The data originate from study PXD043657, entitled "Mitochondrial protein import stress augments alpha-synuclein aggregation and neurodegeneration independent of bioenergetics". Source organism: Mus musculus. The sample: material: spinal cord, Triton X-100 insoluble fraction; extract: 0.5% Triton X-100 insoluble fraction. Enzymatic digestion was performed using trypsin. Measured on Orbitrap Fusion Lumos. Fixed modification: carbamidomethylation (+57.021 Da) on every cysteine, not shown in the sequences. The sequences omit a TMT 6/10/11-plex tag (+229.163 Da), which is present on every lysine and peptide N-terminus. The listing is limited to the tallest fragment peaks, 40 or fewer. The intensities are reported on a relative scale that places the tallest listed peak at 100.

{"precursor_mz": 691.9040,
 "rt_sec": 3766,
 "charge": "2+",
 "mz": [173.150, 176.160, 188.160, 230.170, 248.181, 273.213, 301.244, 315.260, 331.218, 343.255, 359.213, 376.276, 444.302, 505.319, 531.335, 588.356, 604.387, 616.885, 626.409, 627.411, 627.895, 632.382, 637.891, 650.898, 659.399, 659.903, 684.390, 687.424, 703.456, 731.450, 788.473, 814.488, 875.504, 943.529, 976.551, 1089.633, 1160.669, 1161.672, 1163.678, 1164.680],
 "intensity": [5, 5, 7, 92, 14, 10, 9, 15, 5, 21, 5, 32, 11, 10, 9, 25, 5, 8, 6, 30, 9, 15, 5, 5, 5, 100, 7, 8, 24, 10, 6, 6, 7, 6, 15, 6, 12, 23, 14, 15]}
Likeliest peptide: LTSTVM(ox)EK - very strong, 99%
Modified residues: oxidation on M6
Intensity explained: 67%
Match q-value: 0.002
From protein: Cell division cycle protein 16 homolog (Cdc16, Q8R349)
Location: 253-260
Species: Mus musculus
Precursor neutral mass: 1381.793 Da
Residues whose order the peaks leave open: none
Fragment assignments:
* 376.28 = y1
* 505.32 = y2
* 343.26 = b1
* 444.30 = b2
* 531.34 = b3
* 632.38 = b4
* 731.45 = b5
* 588.36 = y3-CH4SO
* 687.42 = y4-CH4SO
* 788.47 = y5-CH4SO
* 875.50 = y6-CH4SO
* 976.55 = y7-CH4SO
* 814.49 = b6-CH4SO
* 943.53 = b7-CH4SO
* 315.26 = a1
* 604.39 = a4
* 703.46 = a5
* 659.90 = prec-CH4SO 2+
* 230.17 = whole tag